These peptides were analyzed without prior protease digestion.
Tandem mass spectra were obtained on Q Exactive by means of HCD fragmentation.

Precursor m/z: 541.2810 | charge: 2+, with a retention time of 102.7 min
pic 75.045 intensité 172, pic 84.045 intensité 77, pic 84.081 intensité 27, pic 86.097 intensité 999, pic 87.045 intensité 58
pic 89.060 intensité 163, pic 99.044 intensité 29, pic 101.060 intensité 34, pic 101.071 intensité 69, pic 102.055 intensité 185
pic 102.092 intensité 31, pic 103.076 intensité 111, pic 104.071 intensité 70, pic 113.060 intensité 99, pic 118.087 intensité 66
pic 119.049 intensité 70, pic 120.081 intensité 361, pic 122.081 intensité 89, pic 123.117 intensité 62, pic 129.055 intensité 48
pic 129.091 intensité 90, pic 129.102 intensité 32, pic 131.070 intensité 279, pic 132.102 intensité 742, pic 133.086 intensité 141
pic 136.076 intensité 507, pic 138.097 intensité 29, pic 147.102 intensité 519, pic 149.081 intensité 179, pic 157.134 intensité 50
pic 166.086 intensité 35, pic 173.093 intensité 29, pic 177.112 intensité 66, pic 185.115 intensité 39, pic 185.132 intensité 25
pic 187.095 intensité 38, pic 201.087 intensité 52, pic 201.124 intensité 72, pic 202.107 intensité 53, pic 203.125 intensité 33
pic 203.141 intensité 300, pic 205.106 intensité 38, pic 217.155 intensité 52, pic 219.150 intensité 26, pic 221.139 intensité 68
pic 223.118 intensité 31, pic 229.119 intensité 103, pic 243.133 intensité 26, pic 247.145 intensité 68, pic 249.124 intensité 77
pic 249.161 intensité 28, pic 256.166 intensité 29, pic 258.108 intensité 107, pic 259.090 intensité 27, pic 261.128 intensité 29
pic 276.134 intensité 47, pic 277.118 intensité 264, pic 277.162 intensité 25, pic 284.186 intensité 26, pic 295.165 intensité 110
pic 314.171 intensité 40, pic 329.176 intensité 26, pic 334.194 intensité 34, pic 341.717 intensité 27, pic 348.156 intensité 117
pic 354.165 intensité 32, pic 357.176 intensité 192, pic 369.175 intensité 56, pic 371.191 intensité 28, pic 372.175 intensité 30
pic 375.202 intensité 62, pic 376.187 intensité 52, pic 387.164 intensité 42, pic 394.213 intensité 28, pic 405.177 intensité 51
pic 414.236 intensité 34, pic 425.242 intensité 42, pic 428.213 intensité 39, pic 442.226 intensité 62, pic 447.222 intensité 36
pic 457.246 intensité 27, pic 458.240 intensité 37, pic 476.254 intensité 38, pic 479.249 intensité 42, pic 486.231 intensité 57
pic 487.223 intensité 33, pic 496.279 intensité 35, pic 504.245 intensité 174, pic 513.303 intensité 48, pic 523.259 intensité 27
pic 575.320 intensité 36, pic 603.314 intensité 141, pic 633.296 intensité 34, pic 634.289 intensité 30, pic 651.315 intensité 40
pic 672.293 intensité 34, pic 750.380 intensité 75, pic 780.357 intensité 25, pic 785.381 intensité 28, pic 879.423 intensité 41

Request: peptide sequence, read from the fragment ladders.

The neutral mass of the precursor (m/z 541.2810, 2+) is 1080.547 Da.

Reading the y ions from the C-terminus, with water plus a proton (19.018) as the start:
y1 132.102: +113.084 = L/I
y2 203.141: +71.039 = A
y4 479.249: +276.108 = perhaps E + F (order unknown)
What is left from the last y ion to MH+: 602.31 = unidentified residues

Beginning at a proton (1.007), read the b ions from the N-terminus:
b2 229.119: +228.112 = perhaps D + L/I, or E + V, or M + P (order unknown)
b3 357.176: +128.057 = Q
b4 504.245: +147.069 = F
b5 603.314: +99.069 = V
b6 750.380: +147.066 = F
b7 879.423: +129.043 = E
Step from the final b ion to the whole peptide (MH+ - H2O): 184.12 = perhaps A + L/I (order unknown)

Combined: <gap 228.112>QFVFEAL. These steps give only the mass of each gap. L is written for L/I.

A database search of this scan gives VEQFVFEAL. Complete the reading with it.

The gap of 228.112 is VE, calculated 228.111.
Its calculated mass is 1080.549 Da, and the precursor gives 1080.547.

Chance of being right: 99%
Interpreted peaks: imm(E-H2O) (84.045) | imm(L/I) (86.097) | imm(Q) (101.071) | imm(E) (102.055) | imm(F) (120.081) | y1 (132.102) | a2 (201.124) | y2 (203.141) | b2 (229.119) | y3-H2O (314.171) | internal FEA (348.156) | b3 (357.176) | internal QFV (375.202) | internal VFE (376.187) | internal EQF-H2O (387.164) | internal FVF (394.213) | internal EQF (405.177) | internal VFEA (447.222) | a4 (476.254) | y4 (479.249) | b4-H2O (486.231) | b4-NH3 (487.223) | b4 (504.245) | internal FVFE (523.259) | a5 (575.320) | b5 (603.314) | b6 (750.380) | b7 (879.423)